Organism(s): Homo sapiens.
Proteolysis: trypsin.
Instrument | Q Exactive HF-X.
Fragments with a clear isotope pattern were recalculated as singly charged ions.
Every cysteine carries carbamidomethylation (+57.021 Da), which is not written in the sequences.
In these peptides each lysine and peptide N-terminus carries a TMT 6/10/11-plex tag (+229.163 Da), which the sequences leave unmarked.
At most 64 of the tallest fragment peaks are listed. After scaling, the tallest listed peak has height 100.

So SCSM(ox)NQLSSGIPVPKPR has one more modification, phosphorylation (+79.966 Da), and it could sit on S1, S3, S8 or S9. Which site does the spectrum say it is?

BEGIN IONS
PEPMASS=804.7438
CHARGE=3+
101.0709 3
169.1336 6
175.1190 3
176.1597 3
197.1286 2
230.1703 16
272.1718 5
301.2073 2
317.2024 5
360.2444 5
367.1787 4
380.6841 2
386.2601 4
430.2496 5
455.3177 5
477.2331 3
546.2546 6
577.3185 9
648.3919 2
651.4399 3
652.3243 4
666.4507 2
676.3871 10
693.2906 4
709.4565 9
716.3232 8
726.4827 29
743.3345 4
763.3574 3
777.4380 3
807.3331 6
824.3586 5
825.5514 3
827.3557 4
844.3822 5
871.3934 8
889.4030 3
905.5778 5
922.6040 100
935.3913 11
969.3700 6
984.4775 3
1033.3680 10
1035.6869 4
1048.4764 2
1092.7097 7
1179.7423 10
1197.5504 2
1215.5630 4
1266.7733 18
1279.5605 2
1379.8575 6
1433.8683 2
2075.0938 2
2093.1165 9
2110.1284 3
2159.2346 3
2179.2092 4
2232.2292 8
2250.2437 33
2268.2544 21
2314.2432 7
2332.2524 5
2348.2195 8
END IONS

The residue carrying it is S3: SCS(ph)M(ox)NQLSSGIPVPKPR. Modification at S3 explains b_1 at 317.2024 and b_2 at 477.2331; modification at S1 does not. b_6 at 1033.3680, y_10 at 1266.7733 and y_11 at 1379.8575 will fit S3 but will not fit S8. On the basis of b_6 at 1033.3680, y_9 at 1179.7423 and y_10 at 1266.7733, the site that fits is S3, not S9.

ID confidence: secure
Peak identities: 175.1190 -> y_1 +R; 272.1718 -> y_2 +P; 726.4827 -> y_4 +PK; 825.5514 -> y_5 +V; 922.6040 -> y_6 +P; 1035.6869 -> y_7 +I; 1092.7097 -> y_8 +G; 1179.7423 -> y_9 +S; 1266.7733 -> y_10 +S; 1379.8575 -> y_11 +L; 317.2024 -> b_1 +S; 477.2331 -> b_2 +C; 1033.3680 -> b_6; 709.4565 -> y_4-NH3; 905.5778 -> y_6-NH3; 546.2546 -> b_3-H3PO4; 693.2906 -> b_4-H3PO4; 807.3331 -> b_5-H3PO4; 935.3913 -> b_6-H3PO4; 969.3700 -> b_6-CH4SO; 1048.4764 -> b_7-H3PO4; 1279.5605 -> b_10-H3PO4; 169.1336 -> internal PV-CO; 197.1286 -> internal PV; 455.3177 -> internal PK; 651.4399 -> internal PVPK; 101.0709 -> immonium Q; 230.1703 -> cleaved tag